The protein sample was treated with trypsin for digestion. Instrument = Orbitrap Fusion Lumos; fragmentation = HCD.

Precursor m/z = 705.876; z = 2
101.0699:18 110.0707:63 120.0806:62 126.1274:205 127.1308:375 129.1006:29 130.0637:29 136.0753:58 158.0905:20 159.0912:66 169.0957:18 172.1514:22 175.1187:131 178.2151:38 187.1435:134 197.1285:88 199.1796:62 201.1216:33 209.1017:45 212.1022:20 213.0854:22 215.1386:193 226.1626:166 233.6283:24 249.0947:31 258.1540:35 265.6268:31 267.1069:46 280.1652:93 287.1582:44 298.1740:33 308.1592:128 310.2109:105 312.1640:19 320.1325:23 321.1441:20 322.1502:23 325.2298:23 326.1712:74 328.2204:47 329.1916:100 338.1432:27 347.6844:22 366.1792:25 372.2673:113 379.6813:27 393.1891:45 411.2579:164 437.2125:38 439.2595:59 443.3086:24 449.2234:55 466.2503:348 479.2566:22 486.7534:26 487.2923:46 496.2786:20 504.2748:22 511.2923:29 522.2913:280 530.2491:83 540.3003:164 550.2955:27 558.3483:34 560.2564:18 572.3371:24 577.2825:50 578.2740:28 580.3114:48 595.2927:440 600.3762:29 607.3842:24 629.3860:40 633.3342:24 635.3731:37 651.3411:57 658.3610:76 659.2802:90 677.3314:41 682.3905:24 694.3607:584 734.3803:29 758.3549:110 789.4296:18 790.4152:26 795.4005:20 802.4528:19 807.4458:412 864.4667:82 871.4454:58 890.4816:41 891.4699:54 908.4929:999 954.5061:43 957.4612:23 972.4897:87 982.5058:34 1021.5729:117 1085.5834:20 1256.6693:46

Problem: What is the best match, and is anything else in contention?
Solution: {"(-17.03)-QTLITLVEHAM(+15.99)R": "99%"}

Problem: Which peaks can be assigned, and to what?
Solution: 175.1187 -> y1+; 322.1502 -> y2+; 393.1891 -> y3+; 530.2491 -> y4+; 659.2802 -> y5+; 758.3549 -> y6+; 379.6813 -> y6++; 871.4454 -> y7+; 972.4897 -> y8+; 486.7534 -> y8++; 1085.5834 -> y9+; 213.0854 -> b2+; 326.1712 -> b3+; 439.2595 -> b4+; 540.3003 -> b5+; 158.0905 -> y1-NH3+; 258.1540 -> y2-CH4SO+; 329.1916 -> y3-CH4SO+; 466.2503 -> y4-CH4SO+; 595.2927 -> y5-CH4SO+; 694.3607 -> y6-CH4SO+; 347.6844 -> y6-CH4SO++; 807.4458 -> y7-CH4SO+; 908.4929 -> y8-CH4SO+; 1021.5729 -> y9-CH4SO+; 308.1592 -> b3-H2O+; 522.2913 -> b5-H2O+; 635.3731 -> b6-H2O+; 864.4667 -> b8-NH3+; 298.1740 -> a3+; 411.2579 -> a4+; 101.0699 -> imm Q; 110.0707 -> imm H

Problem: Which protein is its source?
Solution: ATP/GTP-binding protein (KCV87_18230, A0AA45L1N9), residues 183 to 194.

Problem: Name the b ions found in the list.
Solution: b2, b3, b4 and b5.